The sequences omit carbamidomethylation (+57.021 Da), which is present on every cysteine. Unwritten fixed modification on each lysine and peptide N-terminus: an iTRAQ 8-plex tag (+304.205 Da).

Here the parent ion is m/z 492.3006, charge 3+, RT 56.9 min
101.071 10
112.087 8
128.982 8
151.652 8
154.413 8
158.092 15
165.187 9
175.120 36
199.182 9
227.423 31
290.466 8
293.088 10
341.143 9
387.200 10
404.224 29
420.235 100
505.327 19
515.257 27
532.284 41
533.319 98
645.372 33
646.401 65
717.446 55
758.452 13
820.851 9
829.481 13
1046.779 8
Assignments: 175.120 [y1], 404.224 [y4], 532.284 [y5], 645.372 [y6], 758.452 [y7], 829.481 [y8], 420.235 [b1], 533.319 [b2], 646.401 [b3], 717.446 [b4], 158.092 [y1-NH3], 387.200 [y4-NH3], 515.257 [y5-NH3], 505.327 [a2], 101.071 [imm. Q], 112.087 [imm. R-NH3]
Match: DLLALLQGTAR
Chance of being right: 0.99
Formula: C58[13C]7H115N18[15N]O19; Calculated mass: 1473.8822 Da; Precursor mass error: -1.5 ppm; Matched intensity: 83%; Cleavages seen: 8 of 10; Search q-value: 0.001; Order not shown by the fragments: G8-A10

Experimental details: Sample origin: Capra hircus. Experimental condition: strain: Anhui white goat; material: ovary; itraq mix: prepubertal and pubertal ovaries. The enzyme used for digestion was trypsin. What were the spectra measured on? Q Exactive HF.